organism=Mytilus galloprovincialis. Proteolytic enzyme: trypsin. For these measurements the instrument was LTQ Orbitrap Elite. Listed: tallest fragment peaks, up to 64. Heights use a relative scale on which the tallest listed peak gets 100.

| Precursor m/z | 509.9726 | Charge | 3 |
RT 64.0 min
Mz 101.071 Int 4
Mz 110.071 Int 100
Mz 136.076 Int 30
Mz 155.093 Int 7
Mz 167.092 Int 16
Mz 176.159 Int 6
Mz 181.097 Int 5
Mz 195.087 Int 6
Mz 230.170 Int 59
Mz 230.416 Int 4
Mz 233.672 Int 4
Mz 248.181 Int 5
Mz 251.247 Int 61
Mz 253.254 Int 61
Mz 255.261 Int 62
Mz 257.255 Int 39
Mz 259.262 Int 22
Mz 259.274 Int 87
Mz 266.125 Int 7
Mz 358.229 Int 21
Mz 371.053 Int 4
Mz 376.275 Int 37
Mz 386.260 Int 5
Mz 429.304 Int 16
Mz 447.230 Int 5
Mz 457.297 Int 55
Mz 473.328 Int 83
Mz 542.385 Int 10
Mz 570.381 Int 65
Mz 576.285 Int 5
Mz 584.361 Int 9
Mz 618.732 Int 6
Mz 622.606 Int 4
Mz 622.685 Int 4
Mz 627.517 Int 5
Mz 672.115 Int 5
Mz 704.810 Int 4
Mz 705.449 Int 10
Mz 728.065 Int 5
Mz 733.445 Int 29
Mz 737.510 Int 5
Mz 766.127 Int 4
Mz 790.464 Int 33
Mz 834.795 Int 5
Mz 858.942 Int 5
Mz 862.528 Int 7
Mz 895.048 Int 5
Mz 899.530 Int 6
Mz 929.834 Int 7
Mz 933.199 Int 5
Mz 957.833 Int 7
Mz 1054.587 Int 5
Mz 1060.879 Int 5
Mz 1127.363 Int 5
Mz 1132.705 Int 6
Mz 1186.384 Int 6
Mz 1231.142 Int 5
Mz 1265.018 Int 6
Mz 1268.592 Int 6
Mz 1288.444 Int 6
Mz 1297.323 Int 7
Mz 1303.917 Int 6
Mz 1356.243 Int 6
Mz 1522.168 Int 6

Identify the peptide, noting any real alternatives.
  [+229.1629]-GAVLYGHQPK[+229.1629]	near certain, 99%

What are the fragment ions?
  376.275 y1
  473.328 y2
  358.229 b2
  457.297 b3
  570.381 b4
  733.445 b5
  790.464 b6
  584.361 y3-NH3
  1054.587 y7-NH3
  429.304 a3
  542.385 a4
  705.449 a5
  167.092 internal GH-CO
  195.087 internal GH
  266.125 internal HQ
  101.071 Q immonium
  110.071 H immonium
  136.076 Y immonium
  230.170 cleaved tag

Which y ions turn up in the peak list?
y1 and y2.